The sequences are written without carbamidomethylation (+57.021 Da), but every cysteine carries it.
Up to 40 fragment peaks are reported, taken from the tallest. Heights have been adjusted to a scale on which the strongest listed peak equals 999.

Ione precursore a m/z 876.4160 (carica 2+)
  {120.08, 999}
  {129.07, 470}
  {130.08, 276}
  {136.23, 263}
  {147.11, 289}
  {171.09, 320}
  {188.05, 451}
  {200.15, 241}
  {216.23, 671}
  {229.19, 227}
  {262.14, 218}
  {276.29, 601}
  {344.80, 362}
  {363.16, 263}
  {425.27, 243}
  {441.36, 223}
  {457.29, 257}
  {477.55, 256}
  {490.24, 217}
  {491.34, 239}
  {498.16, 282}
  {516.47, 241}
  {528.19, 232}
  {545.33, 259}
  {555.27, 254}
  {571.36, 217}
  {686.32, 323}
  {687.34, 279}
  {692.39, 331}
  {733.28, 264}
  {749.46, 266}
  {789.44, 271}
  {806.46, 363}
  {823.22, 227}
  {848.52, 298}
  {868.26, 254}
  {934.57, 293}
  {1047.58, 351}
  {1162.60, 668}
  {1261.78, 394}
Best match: NTFQVDLQNNTNTDK
Match confidence: firm
Mods: none
Molecular formula: C72H114N22O29
Monoisotopic mass: 1750.8122 Da
Matched intensity: 50%
Bonds covered: 10 of 14
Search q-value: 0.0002
From protein: Flagellar M-ring protein (fliF, P57175)
Order not shown by the fragments: N1-T2, F3-Q4, N10-T11, N12-T13
Matched peaks:
120.08,Imm-F
129.07,y1-H2O
147.11,y1
188.05,a2
216.23,b2
262.14,y2
363.16,y3 or b3
477.55,y4
491.34,b4
692.39,y6
789.44,y7-NH3
806.46,y7
934.57,y8
1047.58,y9
1162.60,y10
1261.78,y11

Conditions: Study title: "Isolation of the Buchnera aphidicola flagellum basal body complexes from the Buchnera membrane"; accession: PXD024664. Sample: Buchnera aphidicola str. APS (Acyrthosiphon pisum). Sample conditions: strain: APS (symbiont of Acyrthosiphon pisum); material: Buchnera cells isolated from pea aphids; host: Acyrthosiphon pisum line LSR1, 4th instar. Cleaved with trypsin. Instrument: Orbitrap Fusion. Fragment tolerance: 0.5 m/z.